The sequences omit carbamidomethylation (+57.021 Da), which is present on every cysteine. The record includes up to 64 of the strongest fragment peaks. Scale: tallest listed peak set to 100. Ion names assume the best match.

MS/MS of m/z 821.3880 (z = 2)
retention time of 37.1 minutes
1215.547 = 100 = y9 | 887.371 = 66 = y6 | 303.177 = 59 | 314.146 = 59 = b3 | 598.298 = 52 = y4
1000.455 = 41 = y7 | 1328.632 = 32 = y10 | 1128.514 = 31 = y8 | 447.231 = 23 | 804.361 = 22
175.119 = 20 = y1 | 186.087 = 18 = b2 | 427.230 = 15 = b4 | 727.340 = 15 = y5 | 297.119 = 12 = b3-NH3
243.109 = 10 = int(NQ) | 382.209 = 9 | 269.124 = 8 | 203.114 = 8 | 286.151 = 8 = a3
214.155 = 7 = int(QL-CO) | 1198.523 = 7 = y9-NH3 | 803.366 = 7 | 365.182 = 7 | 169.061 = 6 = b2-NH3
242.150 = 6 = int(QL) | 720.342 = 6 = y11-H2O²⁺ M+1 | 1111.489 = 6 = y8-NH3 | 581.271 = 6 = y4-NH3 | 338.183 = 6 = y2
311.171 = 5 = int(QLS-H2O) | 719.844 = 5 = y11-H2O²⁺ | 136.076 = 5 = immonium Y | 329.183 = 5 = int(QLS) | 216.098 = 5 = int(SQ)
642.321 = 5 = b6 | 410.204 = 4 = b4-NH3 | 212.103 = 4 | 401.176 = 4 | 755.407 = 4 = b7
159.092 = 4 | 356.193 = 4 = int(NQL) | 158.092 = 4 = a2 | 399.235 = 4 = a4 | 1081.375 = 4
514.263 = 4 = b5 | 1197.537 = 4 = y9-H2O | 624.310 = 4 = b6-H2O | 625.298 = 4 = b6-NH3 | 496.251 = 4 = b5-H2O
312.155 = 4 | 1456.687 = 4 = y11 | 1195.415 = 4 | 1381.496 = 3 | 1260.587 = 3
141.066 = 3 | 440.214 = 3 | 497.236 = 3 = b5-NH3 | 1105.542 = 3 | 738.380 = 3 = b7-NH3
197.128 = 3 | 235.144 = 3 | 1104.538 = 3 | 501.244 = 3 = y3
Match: ANQLSQICEPYYR (prob. 99%)
Modifications: only the fixed ones; Elemental formula: C71H108N20O23S; Explained intensity: 76%; Protein match: Sll1174 protein (sll1174, P74190); Observed mass: 1640.761 Da

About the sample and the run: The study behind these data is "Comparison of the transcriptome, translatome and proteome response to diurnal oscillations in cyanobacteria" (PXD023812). Species sampled: Synechocystis sp. PCC 6803 substr. GT-I. Conditions of this sample: strain: PCC 6803 substrain GT-I; material: cells; medium: BG-11; setting: turbidostat photobioreactor, artificial day-night light regime, 7% CO2. enzyme=trypsin. Fragmentation was carried out by HCD, with Q Exactive HF as the instrument.